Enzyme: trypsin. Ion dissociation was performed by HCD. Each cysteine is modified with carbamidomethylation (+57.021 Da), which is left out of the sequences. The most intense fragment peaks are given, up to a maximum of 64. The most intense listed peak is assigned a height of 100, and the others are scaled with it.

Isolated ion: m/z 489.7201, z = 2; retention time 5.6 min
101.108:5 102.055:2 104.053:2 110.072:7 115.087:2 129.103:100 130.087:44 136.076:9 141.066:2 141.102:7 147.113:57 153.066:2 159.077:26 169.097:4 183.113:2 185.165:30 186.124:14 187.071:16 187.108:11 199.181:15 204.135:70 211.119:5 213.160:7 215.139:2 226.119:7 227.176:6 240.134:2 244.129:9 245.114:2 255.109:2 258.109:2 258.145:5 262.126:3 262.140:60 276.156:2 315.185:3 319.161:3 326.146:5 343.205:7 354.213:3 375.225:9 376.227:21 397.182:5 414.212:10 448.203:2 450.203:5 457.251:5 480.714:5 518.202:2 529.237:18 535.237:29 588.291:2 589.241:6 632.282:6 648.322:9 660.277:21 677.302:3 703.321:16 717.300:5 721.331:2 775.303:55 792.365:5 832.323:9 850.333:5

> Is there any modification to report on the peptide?
Yes, this peptide carries deamidation on N7.

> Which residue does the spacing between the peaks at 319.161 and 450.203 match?
The residue matching the gap of 131.042 is methionine (M), residue mass 131.040.

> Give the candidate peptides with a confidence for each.
1) DAARDMN[Deamidated]GK 99%

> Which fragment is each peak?
Imm-K = 101.108, Imm-M = 104.053, y1-H2O+ = 129.103, y1-NH3+ = 130.087, y1+ = 147.113, a2+ = 159.077, y2-H2O+ = 186.124, b2+ = 187.071, y2-NH3+ = 187.108, y2+ = 204.135, b3+ = 258.109, y3+ = 319.161, b4-NH3+ = 397.182, b4+ = 414.212, y4+ = 450.203, precursor-H2O++ = 480.714, internal RDMN[Deamidated] = 518.202, b5+ = 529.237, a6+ = 632.282, b6+ = 660.277, y6-H2O+ = 703.321, y6+ = 721.331, b7+ = 775.303, y7+ = 792.365, b8+ = 832.323

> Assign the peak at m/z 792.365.
Identity of m/z 792.365: y7+ - the last 7 residues (ARDMNGK), charge 1+.

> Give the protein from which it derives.
RNA-binding motif protein, X chromosome (Rbmx, Q9WV02), residues 64 to 72 (other genes whose proteins hold it: 2).